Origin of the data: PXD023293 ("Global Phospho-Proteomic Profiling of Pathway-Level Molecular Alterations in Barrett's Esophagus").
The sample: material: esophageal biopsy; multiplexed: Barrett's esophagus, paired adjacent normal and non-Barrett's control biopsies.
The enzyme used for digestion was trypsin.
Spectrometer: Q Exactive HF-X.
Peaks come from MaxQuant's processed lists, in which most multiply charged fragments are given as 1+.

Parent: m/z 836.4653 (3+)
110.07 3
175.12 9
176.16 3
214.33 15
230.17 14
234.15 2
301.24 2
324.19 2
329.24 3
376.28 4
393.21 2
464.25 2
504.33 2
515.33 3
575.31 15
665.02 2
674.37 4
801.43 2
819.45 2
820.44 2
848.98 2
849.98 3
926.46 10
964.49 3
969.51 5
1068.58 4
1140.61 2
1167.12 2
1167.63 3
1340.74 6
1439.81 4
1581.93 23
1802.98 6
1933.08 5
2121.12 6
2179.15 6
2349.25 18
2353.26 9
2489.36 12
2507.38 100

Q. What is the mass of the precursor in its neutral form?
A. Using (m/z − 1.00728) × 3, the mass is 2506.374 Da.

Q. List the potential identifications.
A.
- (tmt)-VMDVHDGK(tmt)VVSTHEQVLR | 0.99

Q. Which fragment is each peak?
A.
  2507.38 prec
  1581.93 y12
  575.31 b3
  230.17 whole tag
  926.46 b6
  175.12 y1
  2179.15 y17
  1340.74 b8
  2121.12 b15
  1933.08 y15
  969.51 y8
  1439.81 b9
  1068.58 y9
  674.37 b4
  110.07 imm. H
  515.33 y4
  329.24 b1
  848.98 y13(2+)
  301.24 a1

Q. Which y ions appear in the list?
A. y1, y4, y8, y9, y12, y13, y15 and y17.